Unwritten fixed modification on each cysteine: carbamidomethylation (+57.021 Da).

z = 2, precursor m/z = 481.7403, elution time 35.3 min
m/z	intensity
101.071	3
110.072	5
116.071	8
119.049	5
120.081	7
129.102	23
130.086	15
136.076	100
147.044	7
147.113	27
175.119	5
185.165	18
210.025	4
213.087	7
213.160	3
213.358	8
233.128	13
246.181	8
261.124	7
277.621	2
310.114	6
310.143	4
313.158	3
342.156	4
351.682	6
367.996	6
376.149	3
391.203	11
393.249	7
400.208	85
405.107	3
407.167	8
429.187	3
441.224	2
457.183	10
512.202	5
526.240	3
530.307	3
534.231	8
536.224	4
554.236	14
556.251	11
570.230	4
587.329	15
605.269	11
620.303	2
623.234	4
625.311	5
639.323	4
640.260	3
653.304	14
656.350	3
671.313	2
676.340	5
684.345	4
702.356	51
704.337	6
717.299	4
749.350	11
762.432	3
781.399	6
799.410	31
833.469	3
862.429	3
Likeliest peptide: YPN(deam)GHFVK, 99%
Mods: deamidation on N3
Error: +0.3 ppm
Protein match: Exosome complex exonuclease RRP44 (Dis3, Q9CSH3)
Position in protein: 411-418
Measured neutral mass: 961.466 Da
Assignments: 147.113 -> y1, 246.181 -> y2, 393.249 -> y3, 530.307 -> y4, 587.329 -> y5, 702.356 -> y6, 351.682 -> y6++, 799.410 -> y7, 400.208 -> y7++, 261.124 -> b2, 376.149 -> b3, 570.230 -> b5, 717.299 -> b6, 129.102 -> y1-H2O, 130.086 -> y1-NH3, 233.128 -> a2, 213.087 -> PN(deam) internal, 310.114 -> N(deam)GH internal, 342.156 -> GHF internal, 407.167 -> PN(deam)GH internal, 441.224 -> GHFV internal, 457.183 -> N(deam)GHF internal, 554.236 -> PN(deam)GHF internal, 653.304 -> PN(deam)GHFV internal, 110.072 -> immonium H, 120.081 -> immonium F, 136.076 -> immonium Y

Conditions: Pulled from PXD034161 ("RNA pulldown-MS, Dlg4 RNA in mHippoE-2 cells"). In terms of species, the sample is from Mus musculus. Recorded for this sample: strain: mHippoE-2; material: hippocampal cell line lysate; extract: RNA pulldown, streptavidin-agarose, biotin elution. The digesting enzyme was trypsin. MS instrument: Q Exactive HF.